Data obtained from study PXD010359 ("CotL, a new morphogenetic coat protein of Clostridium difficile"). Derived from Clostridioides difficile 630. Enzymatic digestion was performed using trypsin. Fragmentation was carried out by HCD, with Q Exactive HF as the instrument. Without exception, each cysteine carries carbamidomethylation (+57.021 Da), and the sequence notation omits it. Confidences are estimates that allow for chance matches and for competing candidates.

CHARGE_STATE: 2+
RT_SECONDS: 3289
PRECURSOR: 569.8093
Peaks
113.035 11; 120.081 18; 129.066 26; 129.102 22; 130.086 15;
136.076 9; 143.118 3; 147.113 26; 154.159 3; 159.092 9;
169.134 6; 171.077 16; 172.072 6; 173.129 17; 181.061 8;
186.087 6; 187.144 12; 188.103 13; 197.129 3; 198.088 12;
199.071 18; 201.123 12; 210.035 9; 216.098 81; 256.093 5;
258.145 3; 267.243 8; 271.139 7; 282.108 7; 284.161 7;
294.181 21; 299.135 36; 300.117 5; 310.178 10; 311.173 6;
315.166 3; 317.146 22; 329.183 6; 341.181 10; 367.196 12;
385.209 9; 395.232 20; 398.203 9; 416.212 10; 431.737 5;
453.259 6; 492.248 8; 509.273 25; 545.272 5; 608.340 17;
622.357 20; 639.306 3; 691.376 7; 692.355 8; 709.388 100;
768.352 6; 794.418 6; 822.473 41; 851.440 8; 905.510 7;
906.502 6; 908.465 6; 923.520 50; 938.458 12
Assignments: 147.113 [y1 +K] | 294.181 [y2 +F] | 395.232 [y3 +T] | 509.273 [y4 +N] | 622.357 [y5 +L] | 709.388 [y6 +S] | 822.473 [y7 +L] | 923.520 [y8 +T] | 216.098 [b2 +TN] | 317.146 [b3 +T] | 129.102 [y1-H2O] | 130.086 [y1-NH3] | 492.248 [y4-NH3] | 691.376 [y6-H2O] | 905.510 [y8-H2O] | 906.502 [y8-NH3] | 453.259 [y8-H2O²⁺] | 198.088 [b2-H2O] | 199.071 [b2-NH3] | 299.135 [b3-H2O] | 300.117 [b3-NH3] | 188.103 [a2] | 173.129 [int. LS-CO] | 201.123 [int. LS] | 311.173 [int. NTL-H2O] | 315.166 [int. SLN] | 329.183 [int. NTL] | 416.212 [int. NTLS] | 120.081 [immonium F]
Sequences that fit:
1) TNTLSLNTFK | confident
Mods: none; Formula: C50H83N13O17; Theoretical neutral mass: 1137.6030 Da; Error: +0.9 ppm; Share of listed intensity explained: 68%; Order not shown by the fragments: T1-N2